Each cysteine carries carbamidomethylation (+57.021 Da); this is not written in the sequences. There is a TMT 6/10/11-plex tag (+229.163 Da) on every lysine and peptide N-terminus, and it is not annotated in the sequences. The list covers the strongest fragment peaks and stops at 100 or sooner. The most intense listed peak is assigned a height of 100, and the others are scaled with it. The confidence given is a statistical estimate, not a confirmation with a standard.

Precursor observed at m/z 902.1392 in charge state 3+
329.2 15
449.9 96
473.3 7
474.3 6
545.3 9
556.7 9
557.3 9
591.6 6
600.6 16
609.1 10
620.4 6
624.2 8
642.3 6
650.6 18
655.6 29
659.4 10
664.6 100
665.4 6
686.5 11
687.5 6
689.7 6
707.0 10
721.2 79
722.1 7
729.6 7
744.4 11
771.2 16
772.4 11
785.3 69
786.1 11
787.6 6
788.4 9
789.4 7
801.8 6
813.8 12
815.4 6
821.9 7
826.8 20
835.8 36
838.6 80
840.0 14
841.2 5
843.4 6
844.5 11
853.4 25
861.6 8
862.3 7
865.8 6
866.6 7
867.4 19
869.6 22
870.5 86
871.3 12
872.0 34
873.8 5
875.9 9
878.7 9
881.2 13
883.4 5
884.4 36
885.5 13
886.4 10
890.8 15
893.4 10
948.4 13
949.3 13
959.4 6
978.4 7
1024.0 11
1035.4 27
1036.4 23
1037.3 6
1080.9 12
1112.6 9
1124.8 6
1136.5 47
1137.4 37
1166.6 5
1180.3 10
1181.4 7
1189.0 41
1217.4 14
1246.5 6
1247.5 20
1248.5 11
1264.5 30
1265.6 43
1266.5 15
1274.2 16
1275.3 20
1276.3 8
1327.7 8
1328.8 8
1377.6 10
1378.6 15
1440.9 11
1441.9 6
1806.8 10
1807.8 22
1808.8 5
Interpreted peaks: {"y5": 545.3, "y6": 659.4, "y7": 788.4, "y8": 948.4, "y9": 1035.4, "y10": 1136.5, "y11": 1264.5, "y12": 1377.6, "y12(2+)": 689.7, "y16": 1806.8, "b2": 686.5, "b4(2+)": 449.9, "b6": 1112.6, "b6(2+)": 556.7, "b7(2+)": 600.6, "b8": 1327.7, "b8(2+)": 664.6, "b9": 1440.9, "b9(2+)": 721.2, "b10(2+)": 785.3, "b11(2+)": 835.8, "b14(2+)": 1024.0, "b15(2+)": 1080.9, "b18(2+)": 1217.4, "b19(2+)": 1265.6, "y6-NH3": 642.3, "y7-NH3": 771.2, "y11-H2O": 1246.5, "y11-NH3": 1247.5, "y13-H2O(2+)": 744.4, "y15-H2O(2+)": 838.6, "y3 or b1": 329.2, "y19(2+) or b17(2+)": 1189.0, "b2+i": 687.5, "y10+i": 1137.4, "y11-NH3+i": 1248.5, "b8+i": 1328.8, "b9+i": 1441.9}
Matches: {"VKPDLTSQIQTSCENSEGPR": 0.99}
Molecular formula: C107[13C]8H192N30[15N]2O40S | Matched intensity: 55% | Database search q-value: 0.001 | Species: Homo sapiens

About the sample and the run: Biological source: Homo sapiens. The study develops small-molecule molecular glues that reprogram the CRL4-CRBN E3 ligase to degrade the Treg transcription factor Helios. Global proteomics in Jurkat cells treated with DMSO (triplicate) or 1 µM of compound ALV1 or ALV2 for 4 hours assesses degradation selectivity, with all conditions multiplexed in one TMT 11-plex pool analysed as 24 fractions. Sample conditions: run type: fraction series; strain: Jurkat; material: cells; health: T-cell acute lymphoblastic leukemia cell line; time: 4 hours; tmt channels: vehicle (DMSO) x3, ALV1 1 µM, ALV2 1 µM; fraction: 3. Cleavage enzyme: trypsin. Recorded with CID fragmentation (instrument: Orbitrap Fusion Lumos). MS2 resolution: low (0.5 m/z tolerance).